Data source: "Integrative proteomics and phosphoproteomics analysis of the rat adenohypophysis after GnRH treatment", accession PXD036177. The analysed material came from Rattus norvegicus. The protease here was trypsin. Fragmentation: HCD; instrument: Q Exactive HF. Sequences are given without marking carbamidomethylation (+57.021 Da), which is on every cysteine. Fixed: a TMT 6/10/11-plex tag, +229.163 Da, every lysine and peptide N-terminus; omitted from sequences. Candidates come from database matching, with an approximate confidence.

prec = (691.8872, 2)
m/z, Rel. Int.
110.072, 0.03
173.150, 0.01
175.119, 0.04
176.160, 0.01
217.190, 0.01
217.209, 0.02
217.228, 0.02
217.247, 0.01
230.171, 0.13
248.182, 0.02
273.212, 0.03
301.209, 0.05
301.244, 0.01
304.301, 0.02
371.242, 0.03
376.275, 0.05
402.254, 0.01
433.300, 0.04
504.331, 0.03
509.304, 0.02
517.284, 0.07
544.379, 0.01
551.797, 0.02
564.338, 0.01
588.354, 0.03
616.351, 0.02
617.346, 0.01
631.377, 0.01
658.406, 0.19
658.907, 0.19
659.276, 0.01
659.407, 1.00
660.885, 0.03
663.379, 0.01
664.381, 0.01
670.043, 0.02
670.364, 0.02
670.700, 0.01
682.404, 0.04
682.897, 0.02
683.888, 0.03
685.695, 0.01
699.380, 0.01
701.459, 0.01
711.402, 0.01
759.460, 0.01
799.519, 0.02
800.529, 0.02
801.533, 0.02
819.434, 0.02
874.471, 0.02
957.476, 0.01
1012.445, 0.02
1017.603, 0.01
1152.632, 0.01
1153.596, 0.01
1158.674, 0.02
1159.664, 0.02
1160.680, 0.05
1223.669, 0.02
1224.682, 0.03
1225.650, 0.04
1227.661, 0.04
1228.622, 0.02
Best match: AAHYFGMK - 90%
Cleavages seen: 5 of 7; Protein: Sphingosine-1-phosphate lyase 1 (Sgpl1, Q8CHN6); Location: 248-255; Species: Rattus norvegicus
Peak assignments: 110.072 (H immonium) | 230.171 (cleaved tag) | 273.212 (a(1)) | 301.209 (b(1)) | 376.275 (y(1)) | 509.304 (b(3)) | 564.338 (y(3)) | 711.402 (y(4)) | 819.434 (b(5)) | 874.471 (y(5))